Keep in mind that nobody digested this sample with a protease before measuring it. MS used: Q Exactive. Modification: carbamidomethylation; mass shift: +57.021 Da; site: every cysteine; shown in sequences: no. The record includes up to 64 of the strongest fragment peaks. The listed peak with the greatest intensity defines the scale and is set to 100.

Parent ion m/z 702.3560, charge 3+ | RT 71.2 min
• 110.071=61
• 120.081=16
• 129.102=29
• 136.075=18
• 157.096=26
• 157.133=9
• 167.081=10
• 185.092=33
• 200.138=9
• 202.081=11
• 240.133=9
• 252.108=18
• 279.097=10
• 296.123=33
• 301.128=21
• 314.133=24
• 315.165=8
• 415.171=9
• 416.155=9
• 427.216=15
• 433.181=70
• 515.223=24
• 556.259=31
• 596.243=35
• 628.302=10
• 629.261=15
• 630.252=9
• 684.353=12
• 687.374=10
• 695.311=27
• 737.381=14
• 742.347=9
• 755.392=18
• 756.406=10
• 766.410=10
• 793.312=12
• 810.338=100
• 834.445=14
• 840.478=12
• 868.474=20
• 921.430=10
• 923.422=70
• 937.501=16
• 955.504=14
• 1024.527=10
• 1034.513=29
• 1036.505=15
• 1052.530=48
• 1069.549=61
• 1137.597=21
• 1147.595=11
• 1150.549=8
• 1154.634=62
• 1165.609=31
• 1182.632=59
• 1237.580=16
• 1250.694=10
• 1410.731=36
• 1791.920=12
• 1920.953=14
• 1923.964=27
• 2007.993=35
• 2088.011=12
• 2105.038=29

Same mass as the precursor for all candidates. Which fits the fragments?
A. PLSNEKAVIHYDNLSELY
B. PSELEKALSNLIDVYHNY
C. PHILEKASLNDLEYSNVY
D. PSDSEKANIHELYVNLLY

B, which is PSELEKALSNLIDVYHNY. The b and y ions that match come to 3 for A, 24 for B, 2 for C and 4 for D.

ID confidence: 0.99
Peak labels:
immonium H: 110.071
immonium Y: 136.075
a2+: 157.096
b2-H2O+: 167.081
b2+: 185.092
internal-KA: 200.138
internal-SN: 202.081
internal-HN: 252.108
y2-NH3+: 279.097
y2+: 296.123
internal-YH: 301.128
b3+: 314.133
internal-LSN: 315.165
y3-H2O+: 415.171
y3-NH3+: 416.155
b4+: 427.216
y3+: 433.181
internal-DVYH: 515.223
b5+: 556.259
y4+: 596.243
b6+: 684.353
y5+: 695.311
b7-H2O+: 737.381
b7+: 755.392
y6-NH3+: 793.312
y6+: 810.338
a8+: 840.478
b8+: 868.474
y7+: 923.422
b9-H2O+: 937.501
b9+: 955.504
y8+: 1036.505
b10-NH3+: 1052.530
b10+: 1069.549
y9+: 1150.549
a11+: 1154.634
b11-NH3+: 1165.609
b11+: 1182.632
y10+: 1237.580
b13+: 1410.731
y15+: 1791.920
y16+: 1920.953
b17+: 1923.964
y17+: 2007.993
prec+: 2105.038